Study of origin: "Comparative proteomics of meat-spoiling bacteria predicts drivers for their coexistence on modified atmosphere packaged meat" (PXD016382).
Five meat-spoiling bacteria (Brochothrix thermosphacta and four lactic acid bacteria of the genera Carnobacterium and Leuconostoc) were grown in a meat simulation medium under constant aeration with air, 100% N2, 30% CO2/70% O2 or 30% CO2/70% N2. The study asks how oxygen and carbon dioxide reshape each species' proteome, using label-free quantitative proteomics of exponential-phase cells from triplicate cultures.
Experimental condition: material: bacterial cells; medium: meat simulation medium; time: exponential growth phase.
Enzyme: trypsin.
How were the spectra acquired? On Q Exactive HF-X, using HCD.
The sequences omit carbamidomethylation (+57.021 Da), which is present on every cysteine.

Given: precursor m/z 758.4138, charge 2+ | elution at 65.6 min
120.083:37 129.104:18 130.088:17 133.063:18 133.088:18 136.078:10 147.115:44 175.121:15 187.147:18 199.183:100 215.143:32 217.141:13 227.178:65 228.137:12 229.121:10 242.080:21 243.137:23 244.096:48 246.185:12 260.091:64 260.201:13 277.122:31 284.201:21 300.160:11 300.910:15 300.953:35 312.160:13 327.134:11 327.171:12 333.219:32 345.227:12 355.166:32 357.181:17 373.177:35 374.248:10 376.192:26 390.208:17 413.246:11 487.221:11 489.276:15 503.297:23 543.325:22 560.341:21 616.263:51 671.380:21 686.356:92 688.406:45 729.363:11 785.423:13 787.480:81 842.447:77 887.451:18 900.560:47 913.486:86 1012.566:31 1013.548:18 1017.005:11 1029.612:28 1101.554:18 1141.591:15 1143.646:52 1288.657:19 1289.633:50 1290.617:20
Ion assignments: 147.115 = y1+ +K; 246.185 = y2+ +V; 333.219 = y3+ +S; 560.341 = y5+ +NL; 688.406 = y6+ +Q; 787.480 = y7+ +V; 900.560 = y8+ +I; 1029.612 = y9+ +E; 1143.646 = y10+ +N; 260.091 = b2+ +[Carbamyl]-DT; 373.177 = b3+ +L; 487.221 = b4+ +N; 616.263 = b5+ +E; 729.363 = b6+ +I; 129.104 = y1-H2O+; 130.088 = y1-NH3+; 543.325 = y5-NH3+; 671.380 = y6-NH3+; 1012.566 = y9-NH3+; 242.080 = b2-H2O+; 355.166 = b3-H2O+; 357.181 = int LNE
Potential peptides:
- [Carbamyl]-DTLNEIVQNLSVK, probable, 85%
Calculated monoisotopic mass: 1514.7940 Da | Cleavages seen: 10 of 12 | Source protein: Chaperone protein DnaK (dnaK, A0A1D2KP24) | Protein's organism: Brochothrix thermosphacta | Observed mass: 1514.813 Da | Order not fixed by the main ion series: D1-T2, N9-L10